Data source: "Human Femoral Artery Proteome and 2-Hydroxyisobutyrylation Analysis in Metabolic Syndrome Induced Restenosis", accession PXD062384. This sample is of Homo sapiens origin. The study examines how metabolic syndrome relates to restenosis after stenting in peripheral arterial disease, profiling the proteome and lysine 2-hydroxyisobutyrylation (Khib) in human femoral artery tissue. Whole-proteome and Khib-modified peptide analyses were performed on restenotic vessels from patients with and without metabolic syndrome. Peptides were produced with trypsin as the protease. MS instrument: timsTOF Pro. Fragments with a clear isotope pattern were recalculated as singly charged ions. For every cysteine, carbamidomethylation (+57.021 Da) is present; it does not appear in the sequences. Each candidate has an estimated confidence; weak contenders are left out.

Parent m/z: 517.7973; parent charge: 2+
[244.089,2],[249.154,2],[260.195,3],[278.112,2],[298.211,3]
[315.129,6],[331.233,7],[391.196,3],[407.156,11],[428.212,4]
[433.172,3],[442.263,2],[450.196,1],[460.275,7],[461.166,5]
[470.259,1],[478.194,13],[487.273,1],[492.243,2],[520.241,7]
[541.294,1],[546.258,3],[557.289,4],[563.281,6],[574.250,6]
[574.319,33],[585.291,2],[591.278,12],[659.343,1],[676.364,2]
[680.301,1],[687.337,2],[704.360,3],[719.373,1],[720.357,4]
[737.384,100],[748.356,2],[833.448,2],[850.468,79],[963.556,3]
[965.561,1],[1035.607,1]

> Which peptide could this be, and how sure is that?
ALIYNEALK - 99%

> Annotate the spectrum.
ion	m/z
y2	260.20
y3	331.23
y4	460.28
y5	574.32
y6	737.38
y7	850.47
y8	963.56
b3	298.21
b6	704.36
y4-H2O	442.26
y5-NH3	557.29
y6-H2O	719.37
y6-NH3	720.36
y7-NH3	833.45
b6-NH3	687.34
a6	676.36
int YN	278.11
int NEA	315.13
int IYN	391.20
int YNE	407.16
int NEAL	428.21
int YNEA	478.19
int IYNE	520.24

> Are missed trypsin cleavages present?
The peptide contains none.

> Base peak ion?
mz=737.384; ion=y6; description=the last 6 residues (YNEALK), charge 1+

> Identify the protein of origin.
Protein S100-A6 (S100A6, P06703), residues 81 to 89.

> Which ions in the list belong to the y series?
y2, y3, y4, y5, y6, y7 and y8.